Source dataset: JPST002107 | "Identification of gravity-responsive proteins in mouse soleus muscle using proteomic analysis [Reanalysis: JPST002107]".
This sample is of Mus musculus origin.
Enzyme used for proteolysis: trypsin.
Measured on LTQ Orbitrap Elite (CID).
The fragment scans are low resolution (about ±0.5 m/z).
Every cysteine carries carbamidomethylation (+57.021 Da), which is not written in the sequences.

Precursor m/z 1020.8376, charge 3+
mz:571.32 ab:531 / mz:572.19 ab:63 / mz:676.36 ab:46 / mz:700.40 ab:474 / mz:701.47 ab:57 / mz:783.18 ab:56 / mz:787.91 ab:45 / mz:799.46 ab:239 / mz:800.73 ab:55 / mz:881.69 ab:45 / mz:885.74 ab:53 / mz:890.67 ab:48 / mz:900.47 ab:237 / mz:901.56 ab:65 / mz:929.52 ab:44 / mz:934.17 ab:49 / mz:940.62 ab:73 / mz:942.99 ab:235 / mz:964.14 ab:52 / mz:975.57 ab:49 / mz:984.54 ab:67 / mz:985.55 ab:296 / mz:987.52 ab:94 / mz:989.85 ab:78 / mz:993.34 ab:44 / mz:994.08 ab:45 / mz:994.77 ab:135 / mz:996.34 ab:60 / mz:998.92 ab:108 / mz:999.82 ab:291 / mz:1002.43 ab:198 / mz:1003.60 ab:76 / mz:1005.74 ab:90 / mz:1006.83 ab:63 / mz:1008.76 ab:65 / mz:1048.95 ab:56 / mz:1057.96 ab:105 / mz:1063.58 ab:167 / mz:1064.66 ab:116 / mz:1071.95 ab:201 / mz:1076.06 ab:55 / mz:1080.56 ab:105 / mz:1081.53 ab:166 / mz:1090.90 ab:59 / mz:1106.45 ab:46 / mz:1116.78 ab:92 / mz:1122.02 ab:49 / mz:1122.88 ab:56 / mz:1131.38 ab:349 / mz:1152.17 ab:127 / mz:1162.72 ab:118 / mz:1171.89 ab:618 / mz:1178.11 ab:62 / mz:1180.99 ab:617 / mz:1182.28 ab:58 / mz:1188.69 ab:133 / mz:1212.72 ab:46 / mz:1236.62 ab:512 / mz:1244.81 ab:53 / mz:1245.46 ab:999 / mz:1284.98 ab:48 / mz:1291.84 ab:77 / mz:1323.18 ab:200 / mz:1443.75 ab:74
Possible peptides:
- TASGVTQLADIYEKYQ(deam)DLYTVEPNNAR, likely
What each peak is: 1245.46 (b22^2+); 1180.99 (b21^2+); 571.32 (y5); 1236.62 (b22-H2O^2+); 700.40 (y6); 1131.38 (b20^2+); 999.82 (b18^2+); 799.46 (y7); 900.47 (y8); 942.99 (b17^2+); 1323.18 (y22^2+); 1002.43 (y16^2+); 1063.58 (y9); 1152.17 (y19^2+); 1064.66 (y9 iso1); 987.52 (y26^3+); 1116.78 (y18^2+); 1443.75 (b26^2+); 901.56 (y8 iso1); 572.19 (y5 iso1); 701.47 (y6 iso1)